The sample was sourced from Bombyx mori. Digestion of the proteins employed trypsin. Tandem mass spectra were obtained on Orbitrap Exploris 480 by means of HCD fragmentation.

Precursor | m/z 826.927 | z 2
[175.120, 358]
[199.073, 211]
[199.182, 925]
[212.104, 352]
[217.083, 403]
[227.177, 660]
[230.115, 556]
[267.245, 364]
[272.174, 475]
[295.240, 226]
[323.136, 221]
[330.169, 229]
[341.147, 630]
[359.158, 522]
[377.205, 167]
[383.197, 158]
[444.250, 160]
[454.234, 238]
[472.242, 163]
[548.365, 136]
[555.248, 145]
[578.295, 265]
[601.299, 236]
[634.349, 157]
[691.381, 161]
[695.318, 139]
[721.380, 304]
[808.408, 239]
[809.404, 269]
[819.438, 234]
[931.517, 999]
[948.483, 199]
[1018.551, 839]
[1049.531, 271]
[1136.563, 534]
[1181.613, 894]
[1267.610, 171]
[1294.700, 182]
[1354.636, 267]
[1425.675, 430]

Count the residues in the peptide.
16 residues long.

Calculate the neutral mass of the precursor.
From (m/z − 1.00728) × 2 we get 1651.839 Da.

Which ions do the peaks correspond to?
377.205 [y3] | 634.349 [y6] | 721.380 [y7] | 931.517 [y9] | 1018.551 [y10] | 1181.613 [y11] | 1294.700 [y12] | 230.115 [b3] | 359.158 [b4] | 472.242 [b5] | 212.104 [b3-18] | 341.147 [b4-18] | 454.234 [b5-18] | 444.250 [a5] | 199.073 [int SE-18] | 217.083 [int SE] | 330.169 [int SEI]

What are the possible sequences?
AASEIYSPLSGTVTEK (confidence 0.99)

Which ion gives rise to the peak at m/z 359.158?
At m/z 359.158: b4, corresponding to the first 4 residues (AASE), charge 1+.